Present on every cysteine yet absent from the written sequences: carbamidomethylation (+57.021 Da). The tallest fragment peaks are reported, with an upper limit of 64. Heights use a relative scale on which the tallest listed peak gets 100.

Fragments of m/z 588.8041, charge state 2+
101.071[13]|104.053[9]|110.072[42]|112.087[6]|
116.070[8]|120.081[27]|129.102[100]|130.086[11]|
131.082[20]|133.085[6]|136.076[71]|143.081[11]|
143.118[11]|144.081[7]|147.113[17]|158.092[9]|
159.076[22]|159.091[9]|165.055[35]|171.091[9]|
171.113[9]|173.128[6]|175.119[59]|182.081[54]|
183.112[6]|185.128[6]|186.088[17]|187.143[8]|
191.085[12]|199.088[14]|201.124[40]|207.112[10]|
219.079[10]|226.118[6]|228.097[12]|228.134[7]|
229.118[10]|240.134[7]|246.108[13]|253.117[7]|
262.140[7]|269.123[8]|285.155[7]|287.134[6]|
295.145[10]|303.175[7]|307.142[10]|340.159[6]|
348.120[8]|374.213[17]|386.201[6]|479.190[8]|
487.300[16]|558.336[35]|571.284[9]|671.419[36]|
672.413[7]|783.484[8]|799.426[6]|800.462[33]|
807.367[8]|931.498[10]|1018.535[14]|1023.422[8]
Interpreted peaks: 175.119: y(1) +R; 303.175: y(2) +Q; 374.213: y(3) +A; 487.300: y(4) +I; 558.336: y(5) +A; 671.419: y(6) +L; 800.462: y(7) +E; 931.498: y(8) +M; 1018.535: y(9) +S; 159.076: b(2) +SA; 246.108: b(3) +S; 158.092: y(1)-NH3; 228.097: b(3)-H2O; 131.082: a(2); 348.120: internal-SME; 101.071: immonium Q; 104.053: immonium M; 112.087: immonium R-NH3
Peptide call: SASMELAIAQR [secure]
Modifications: none | Molecular formula: C48H85N15O17S | Precursor error: -2.7 ppm | Share of listed intensity explained: 33% | Source protein: Small ribosomal subunit protein mS29 (rsm23, Q7SD06) | Protein positions: 368-378 | Taxon: Neurospora crassa | Neutral mass: 1175.594 Da

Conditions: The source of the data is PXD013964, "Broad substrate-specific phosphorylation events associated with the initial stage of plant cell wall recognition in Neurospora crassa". Sample from Neurospora crassa. The sample: strain: FGSC 2489; genotype: wild type; medium: Vogel's salts, pre-grown on 2% sucrose; treatment: glucomannodextrins; dose: 2 mM; time: 2 minute. Proteolysis: trypsin. The experiment used Q Exactive as its mass spectrometer.